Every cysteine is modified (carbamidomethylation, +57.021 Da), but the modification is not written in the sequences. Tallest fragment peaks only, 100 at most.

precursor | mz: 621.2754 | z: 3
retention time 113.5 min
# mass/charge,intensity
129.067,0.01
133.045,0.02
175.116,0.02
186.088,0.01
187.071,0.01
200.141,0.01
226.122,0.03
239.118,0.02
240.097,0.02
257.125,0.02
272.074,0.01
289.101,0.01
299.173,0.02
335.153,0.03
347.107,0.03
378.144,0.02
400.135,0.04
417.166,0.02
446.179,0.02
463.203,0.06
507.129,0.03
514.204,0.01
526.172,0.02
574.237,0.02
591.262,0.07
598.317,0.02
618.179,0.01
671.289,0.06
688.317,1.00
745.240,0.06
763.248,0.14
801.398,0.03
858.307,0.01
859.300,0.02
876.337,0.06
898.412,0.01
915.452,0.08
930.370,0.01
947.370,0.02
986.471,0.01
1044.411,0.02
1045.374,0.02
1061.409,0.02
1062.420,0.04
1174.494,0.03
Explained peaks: 175.116 [y_1], 186.088 [internal AN], 187.071 [internal GE], 239.118 [b_2-H2O], 240.097 [b_2-NH3], 257.125 [b_2], 299.173 [internal LAN], 335.153 [y_2], 400.135 [b_3-NH3], 446.179 [y_3-NH3], 463.203 [y_3], 507.129 [internal CCGE], 514.204 [internal PQQC], 574.237 [y_4-NH3], 591.262 [y_4], 671.289 [y_5-NH3], 688.317 [y_5], 745.240 [b_6-H2O], 763.248 [b_6], 801.398 [y_6], 858.307 [b_7-H2O], 859.300 [b_7-NH3], 876.337 [b_7], 898.412 [y_7-NH3], 915.452 [y_7], 947.370 [b_8], 986.471 [y_8], 1061.409 [b_9], 1174.494 [b_10]
Top candidate: QQCCGELANIPQQCR, probability 0.99
Precursor error: +0.8 ppm | Share of listed intensity explained: 87% | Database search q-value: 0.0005 | Order not fixed by the main ion series: C3-E6

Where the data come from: Conditions of this sample: organism: Hordeum vulgare; material: seed embryo; extract: phosphopeptide enrichment (HAMMOC). Proteins were proteolysed with trypsin. The experiment used TripleTOF 5600 as its mass spectrometer.